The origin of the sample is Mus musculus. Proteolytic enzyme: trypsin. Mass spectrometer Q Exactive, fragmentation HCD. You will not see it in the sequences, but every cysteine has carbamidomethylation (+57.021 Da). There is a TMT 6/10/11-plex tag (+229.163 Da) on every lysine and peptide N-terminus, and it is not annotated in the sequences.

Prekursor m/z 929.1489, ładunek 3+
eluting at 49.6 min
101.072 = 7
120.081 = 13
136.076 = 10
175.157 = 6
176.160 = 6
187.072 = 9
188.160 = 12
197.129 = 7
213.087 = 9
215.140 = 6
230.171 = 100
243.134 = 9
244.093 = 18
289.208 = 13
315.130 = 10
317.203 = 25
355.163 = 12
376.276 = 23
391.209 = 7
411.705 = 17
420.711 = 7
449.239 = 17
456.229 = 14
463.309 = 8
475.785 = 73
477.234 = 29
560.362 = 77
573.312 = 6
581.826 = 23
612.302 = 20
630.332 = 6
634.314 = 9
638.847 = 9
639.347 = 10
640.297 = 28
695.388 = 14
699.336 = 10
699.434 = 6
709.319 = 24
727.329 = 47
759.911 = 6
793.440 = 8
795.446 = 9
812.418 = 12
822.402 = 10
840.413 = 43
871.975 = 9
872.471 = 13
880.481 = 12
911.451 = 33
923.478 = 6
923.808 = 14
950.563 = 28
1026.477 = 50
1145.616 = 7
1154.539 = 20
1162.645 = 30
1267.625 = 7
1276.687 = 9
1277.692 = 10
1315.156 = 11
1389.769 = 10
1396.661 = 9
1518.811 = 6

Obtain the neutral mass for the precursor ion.
M = (m/z − 1.00728) × 3 = 2784.425 Da.

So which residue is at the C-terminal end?
Residue: lysine (K).

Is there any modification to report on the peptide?
No, none to report.

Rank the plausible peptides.
1. SCYSLADQLELNPDFSRPSK | confident, 99%

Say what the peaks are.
[(376.276, "y1"), (463.309, "y2"), (560.362, "y3"), (950.563, "y6"), (475.785, "y6++"), (1162.645, "y8"), (581.826, "y8++"), (1276.687, "y9"), (638.847, "y9++"), (1389.769, "y10"), (695.388, "y10++"), (1518.811, "y11"), (759.911, "y11++"), (880.481, "y13++"), (317.203, "b1"), (477.234, "b2"), (640.297, "b3"), (727.329, "b4"), (840.413, "b5"), (911.451, "b6"), (1026.477, "b7"), (1154.539, "b8"), (1267.625, "b9"), (1396.661, "b10"), (699.434, "y4-NH3"), (1145.616, "y8-NH3"), (573.312, "y8-NH3++"), (630.332, "y9-NH3++"), (871.975, "y13-NH3++"), (709.319, "b4-H2O"), (822.402, "b5-H2O"), (289.208, "a1"), (449.239, "a2"), (612.302, "a3"), (699.336, "a4"), (812.418, "a5"), (923.478, "precursor-NH3+++"), (187.072, "int AD"), (213.087, "int PD"), (215.140, "int LE-CO"), (243.134, "int LE"), (244.093, "int DQ"), (315.130, "int ADQ"), (391.209, "int FSR"), (101.072, "immonium Q"), (120.081, "immonium F"), (136.076, "immonium Y"), (230.171, "intact tag"), (639.347, "y9++ isotope"), (872.471, "y13-NH3++ isotope"), (923.808, "precursor-NH3+++ isotope"), (1277.692, "y9 isotope")]

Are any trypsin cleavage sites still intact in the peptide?
Missed sites: 0.

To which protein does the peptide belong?
Glycogen debranching enzyme (Agl, F8VPN4), residues 171 to 190.

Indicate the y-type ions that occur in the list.
y1, y2, y3, y6, y8, y9, y10, y11 and y13.